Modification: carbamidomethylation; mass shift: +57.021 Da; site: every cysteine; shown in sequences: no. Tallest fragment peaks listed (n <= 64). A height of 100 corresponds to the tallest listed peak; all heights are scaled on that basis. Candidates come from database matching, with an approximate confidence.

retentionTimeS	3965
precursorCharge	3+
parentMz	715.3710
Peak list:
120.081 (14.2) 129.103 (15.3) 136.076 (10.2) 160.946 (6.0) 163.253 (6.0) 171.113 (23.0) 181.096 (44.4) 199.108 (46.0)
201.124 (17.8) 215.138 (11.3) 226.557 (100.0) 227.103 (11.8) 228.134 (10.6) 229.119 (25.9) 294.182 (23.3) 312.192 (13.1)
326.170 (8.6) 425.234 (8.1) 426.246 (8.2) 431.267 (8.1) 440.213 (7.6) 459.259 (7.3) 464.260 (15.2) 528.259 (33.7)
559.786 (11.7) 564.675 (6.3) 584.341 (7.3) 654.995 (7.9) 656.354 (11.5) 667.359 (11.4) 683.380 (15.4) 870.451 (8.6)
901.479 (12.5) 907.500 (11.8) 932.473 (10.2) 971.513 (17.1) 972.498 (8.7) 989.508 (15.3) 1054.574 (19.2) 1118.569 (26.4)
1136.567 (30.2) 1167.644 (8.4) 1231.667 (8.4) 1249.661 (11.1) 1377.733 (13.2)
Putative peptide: VENPEVVQLFGGNTDKLER (highly likely)
Chemical formula: C93H150N26O32
Calculated mass: 2143.0909 Da
Precursor mass error: +0.1 ppm
Cleavages seen: 8 of 18
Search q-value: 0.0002
Observed mass: 2143.091 Da
Order taken from the database: V1-E2, E5-V7, G12-R19
Assignments: y8 (932.47), y9 (989.51), y10 (1136.57), y11 (1249.66), y12 (1377.73), y16++ (901.48), b2 (229.12), b4 (440.21), y10-H2O (1118.57), y10-H2O++ (559.79), y11-H2O (1231.67), a2 (201.12), PEV internal (326.17), imm. F (120.08)

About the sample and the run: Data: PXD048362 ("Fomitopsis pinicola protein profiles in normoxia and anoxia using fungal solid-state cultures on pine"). Sample source (organism): Fomitopsis pinicola. The sample was digested using trypsin. Acquisition was done on Orbitrap Exploris 480.